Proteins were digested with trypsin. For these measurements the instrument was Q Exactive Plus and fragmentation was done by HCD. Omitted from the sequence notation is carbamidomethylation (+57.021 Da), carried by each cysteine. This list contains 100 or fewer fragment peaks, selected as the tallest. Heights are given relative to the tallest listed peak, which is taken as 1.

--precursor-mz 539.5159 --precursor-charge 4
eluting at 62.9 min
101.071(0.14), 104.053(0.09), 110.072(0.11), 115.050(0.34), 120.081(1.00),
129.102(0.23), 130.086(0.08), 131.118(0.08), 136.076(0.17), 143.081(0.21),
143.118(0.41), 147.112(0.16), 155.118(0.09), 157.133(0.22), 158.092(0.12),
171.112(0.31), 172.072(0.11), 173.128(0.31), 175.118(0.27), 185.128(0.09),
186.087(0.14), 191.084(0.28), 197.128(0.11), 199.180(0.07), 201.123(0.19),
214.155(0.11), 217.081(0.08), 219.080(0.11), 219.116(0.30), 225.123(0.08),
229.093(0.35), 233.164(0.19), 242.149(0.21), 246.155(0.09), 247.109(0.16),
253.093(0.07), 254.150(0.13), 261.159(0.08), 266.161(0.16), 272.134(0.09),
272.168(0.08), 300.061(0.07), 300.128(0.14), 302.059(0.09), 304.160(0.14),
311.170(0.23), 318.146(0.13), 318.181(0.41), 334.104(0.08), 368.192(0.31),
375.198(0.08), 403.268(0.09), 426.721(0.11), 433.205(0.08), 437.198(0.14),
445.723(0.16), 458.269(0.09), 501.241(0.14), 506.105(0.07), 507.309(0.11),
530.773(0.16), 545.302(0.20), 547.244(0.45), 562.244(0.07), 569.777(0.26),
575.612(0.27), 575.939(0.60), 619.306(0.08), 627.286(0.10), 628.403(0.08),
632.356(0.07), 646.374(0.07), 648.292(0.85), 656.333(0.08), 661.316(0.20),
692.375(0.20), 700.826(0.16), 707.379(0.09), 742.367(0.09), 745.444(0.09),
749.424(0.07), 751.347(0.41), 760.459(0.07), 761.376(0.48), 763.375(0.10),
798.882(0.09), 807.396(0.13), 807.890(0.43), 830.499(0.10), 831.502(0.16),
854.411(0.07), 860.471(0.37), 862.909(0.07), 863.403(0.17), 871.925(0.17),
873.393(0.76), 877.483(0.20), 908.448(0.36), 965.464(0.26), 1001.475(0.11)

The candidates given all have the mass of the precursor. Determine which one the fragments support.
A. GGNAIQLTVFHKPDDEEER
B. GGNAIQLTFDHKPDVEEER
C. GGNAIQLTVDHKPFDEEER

B (GGNAIQLTFDHKPDVEEER).

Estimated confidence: high, 99%
What each peak is: 101.071 = imm. Q, 110.072 = imm. H, 115.050 = b2, 120.081 = imm. F, 158.092 = y1-NH3, 175.118 = y1, 229.093 = b3, 272.134 = a4, 300.128 = b4, 304.160 = y2, 433.205 = y3, 437.198 = y7++, 501.241 = y8++, 562.244 = y4, 569.777 = y9++, 619.306 = y15+++, 627.286 = y10++, 661.316 = y5, 700.826 = y11++, 751.347 = y12++, 798.882 = y13-H2O++, 807.890 = y13++, 862.909 = y14-H2O++, 863.403 = y14-NH3++, 871.925 = y14++, 873.393 = y7, 1001.475 = y8